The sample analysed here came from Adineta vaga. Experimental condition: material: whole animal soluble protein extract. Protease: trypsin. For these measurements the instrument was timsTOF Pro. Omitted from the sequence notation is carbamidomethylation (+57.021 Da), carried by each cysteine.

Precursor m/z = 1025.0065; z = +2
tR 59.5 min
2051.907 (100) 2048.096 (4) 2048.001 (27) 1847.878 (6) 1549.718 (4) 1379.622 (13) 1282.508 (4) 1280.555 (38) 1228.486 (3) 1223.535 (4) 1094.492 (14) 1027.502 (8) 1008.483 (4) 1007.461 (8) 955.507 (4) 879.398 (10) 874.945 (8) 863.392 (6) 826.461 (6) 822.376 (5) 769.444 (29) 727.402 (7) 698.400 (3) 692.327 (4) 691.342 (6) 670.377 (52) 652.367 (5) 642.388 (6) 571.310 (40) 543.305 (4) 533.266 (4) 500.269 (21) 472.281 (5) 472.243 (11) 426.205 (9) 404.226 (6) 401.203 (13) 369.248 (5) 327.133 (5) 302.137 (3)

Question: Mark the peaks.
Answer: 302.137 -> b3 | 369.248 -> int. VVVA | 401.203 -> b4 | 404.226 -> y4 | 500.269 -> b5 | 533.266 -> y5 | 571.310 -> b6 | 652.367 -> b7-H2O | 670.377 -> b7 | 691.342 -> y7 | 769.444 -> b8 | 822.376 -> y8 | 826.461 -> b9 | 879.398 -> y9 | 955.507 -> b10 | 1007.461 -> y10 | 1094.492 -> y11 | 1223.535 -> y12 | 1280.555 -> y13 | 1379.622 -> y14 | 1549.718 -> y16

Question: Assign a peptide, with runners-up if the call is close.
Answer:
1) SDVVVAVVGESQGMTGEAASR, probability 0.99

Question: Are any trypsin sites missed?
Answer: There are none.

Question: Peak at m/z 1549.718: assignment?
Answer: You are looking at y16 at m/z 1549.718, which corresponds to the last 16 residues (AVVGESQGMTGEAASR), charge 1+.

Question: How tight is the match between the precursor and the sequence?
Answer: Calculated m/z: 1024.9995; error: +6.8 ppm.